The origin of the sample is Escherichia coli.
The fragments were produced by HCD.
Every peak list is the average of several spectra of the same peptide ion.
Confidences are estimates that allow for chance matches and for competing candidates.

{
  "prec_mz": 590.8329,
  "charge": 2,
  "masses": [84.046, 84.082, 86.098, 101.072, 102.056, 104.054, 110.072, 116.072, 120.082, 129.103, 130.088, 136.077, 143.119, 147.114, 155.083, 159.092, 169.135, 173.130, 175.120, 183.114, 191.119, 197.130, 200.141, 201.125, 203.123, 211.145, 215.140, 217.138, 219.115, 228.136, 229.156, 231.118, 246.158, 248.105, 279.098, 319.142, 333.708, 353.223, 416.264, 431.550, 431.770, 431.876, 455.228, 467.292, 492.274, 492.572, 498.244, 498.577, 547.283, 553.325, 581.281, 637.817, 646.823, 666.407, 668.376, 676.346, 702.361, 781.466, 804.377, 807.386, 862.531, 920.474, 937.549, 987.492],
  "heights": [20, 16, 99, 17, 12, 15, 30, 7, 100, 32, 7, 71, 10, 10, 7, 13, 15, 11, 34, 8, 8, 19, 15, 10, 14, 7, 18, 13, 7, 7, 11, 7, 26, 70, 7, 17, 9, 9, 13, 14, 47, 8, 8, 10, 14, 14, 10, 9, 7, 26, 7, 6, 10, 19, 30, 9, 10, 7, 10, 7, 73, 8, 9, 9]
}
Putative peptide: (+43.01)-GFAPVIHGIAR 0.99
Mods: carbamylation on the N-terminus
From protein: Outer membrane usher protein FimD (fimD, P30130)
Protein positions: 296-306
Organism: Escherichia coli
Order taken from the database: G1-F2, P4-V5, G8-I9
Labelled peaks:
imm L/I	86.098
imm H	110.072
imm F	120.082
internal PV-CO	169.135
y1+	175.120
internal FA-CO	191.119
internal PV	197.130
internal FA	219.115
y2+	246.158
b2+	248.105
b3+	319.142
y6++	333.708
y4+	416.264
y8++	431.770
y9++	467.292
y5+	553.325
y6+	666.407
y8+	862.531